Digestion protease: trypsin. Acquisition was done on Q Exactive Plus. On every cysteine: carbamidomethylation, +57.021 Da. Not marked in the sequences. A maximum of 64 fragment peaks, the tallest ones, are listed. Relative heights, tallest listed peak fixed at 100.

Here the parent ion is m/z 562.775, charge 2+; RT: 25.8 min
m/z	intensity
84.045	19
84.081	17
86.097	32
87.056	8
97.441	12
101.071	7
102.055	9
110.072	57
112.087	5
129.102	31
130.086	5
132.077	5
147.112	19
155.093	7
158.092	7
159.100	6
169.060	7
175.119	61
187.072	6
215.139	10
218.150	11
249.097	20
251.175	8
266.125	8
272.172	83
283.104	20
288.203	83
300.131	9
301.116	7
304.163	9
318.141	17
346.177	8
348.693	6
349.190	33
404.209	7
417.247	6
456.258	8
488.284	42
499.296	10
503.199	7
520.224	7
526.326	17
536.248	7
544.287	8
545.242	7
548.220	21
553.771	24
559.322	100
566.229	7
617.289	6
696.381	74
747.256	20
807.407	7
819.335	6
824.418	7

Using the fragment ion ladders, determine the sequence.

From precursor m/z 562.775 and charge 2+, the neutral mass comes to 1123.535 Da.

The y-ion series, read from the C-terminus, with a start of 19.018 (water plus a proton):
y1 175.119: +156.101 = R
y2 288.203: +113.084 = L/I
y3 417.247: +129.044 = E
y4 488.284: +71.037 = A
y5 559.322: +71.038 = A
y6 696.381: +137.059 = H
Taking the last y ion from MH+ leaves 428.16 = a gap of unknown composition

b-ion series, N-terminus onward, starting at 1.007 (a proton):
b? 187.072: +186.065 = maybe W, or A + D, or E + G; order not shown
b? 301.116: +114.044 = N
b? 566.229: +265.113 = maybe H + Q; order not shown

b 301.116 plus y 696.381 differs from the neutral mass plus two protons by 128.05 = Q

What the steps support is {186.065}NQHAAELR; they leave the rest open. I and L are not distinguished.

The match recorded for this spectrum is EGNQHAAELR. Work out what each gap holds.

EG accounts for the 186.065 gap (calc. 186.064).
Total: 1123.537 Da calculated, 1123.535 Da from the precursor.

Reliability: 99%
Interpreted peaks:
mz,ion
559.322,y5
288.203,y2
696.381,y6
175.119,y1
110.072,immonium H
488.284,y4
86.097,immonium L/I
553.771,p-H2O 2+
548.220,b5-H2O
283.104,b3-H2O
84.045,immonium E-H2O
102.055,a1
300.131,int GNQ
266.125,int QH
87.056,immonium N
807.407,y7-NH3
158.092,y1-NH3
101.071,immonium Q
404.209,y7-NH3 2+
301.116,b3
566.229,b5
169.060,b2-H2O
819.335,b8-H2O
187.072,b2
417.247,y3
348.693,y6 2+
112.087,immonium R-NH3